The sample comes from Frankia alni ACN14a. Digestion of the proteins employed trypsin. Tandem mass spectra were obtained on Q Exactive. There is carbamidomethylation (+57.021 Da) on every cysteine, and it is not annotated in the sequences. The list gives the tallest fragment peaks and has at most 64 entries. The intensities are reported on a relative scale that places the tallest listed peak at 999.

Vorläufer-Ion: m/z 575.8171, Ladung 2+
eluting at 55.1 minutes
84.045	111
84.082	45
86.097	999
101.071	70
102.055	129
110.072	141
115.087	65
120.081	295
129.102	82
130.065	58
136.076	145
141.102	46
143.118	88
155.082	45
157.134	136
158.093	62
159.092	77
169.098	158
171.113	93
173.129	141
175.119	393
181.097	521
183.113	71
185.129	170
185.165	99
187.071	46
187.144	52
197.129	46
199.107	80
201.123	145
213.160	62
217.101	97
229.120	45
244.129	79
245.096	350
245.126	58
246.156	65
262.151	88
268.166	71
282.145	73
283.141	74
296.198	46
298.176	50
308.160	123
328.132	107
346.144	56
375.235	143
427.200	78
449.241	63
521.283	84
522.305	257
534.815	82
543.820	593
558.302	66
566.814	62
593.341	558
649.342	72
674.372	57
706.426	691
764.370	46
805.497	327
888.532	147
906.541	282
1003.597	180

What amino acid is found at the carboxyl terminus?
R (arginine).

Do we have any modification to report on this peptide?
Affirmative: oxidation on M1.

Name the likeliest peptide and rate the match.
M[+15.9949]PTVLAFLSR (0.99)

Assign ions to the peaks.
  86.10 Imm-L/I
  120.08 Imm-F
  157.13 int LA-CO
  158.09 y1-NH3
  171.11 int PT-CO
  173.13 int TV-CO
  175.12 y1
  181.10 b2-CH4SO
  183.11 int TV-H2O
  185.13 int LA
  185.17 int VL-CO
  199.11 int PT
  201.12 int TV
  213.16 int VL
  217.10 a2
  245.10 b2
  245.13 y2-NH3
  262.15 y2
  282.15 b3-CH4SO
  298.18 int PTV
  328.13 b3-H2O
  346.14 b3
  375.24 y3
  427.20 b4-H2O
  522.31 y4
  543.82 parent-CH4SO++
  558.30 b5
  566.81 parent-H2O++
  593.34 y5
  706.43 y6
  805.50 y7
  888.53 y8-H2O
  906.54 y8
  1003.60 y9

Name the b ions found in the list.
b2, b3 and b5.

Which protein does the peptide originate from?
BD-FAE-like domain-containing protein (FRAAL4242, Q0RHY9), residues 334 to 343.

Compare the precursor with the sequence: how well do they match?
Expected m/z 575.8181; deviation -1.7 ppm.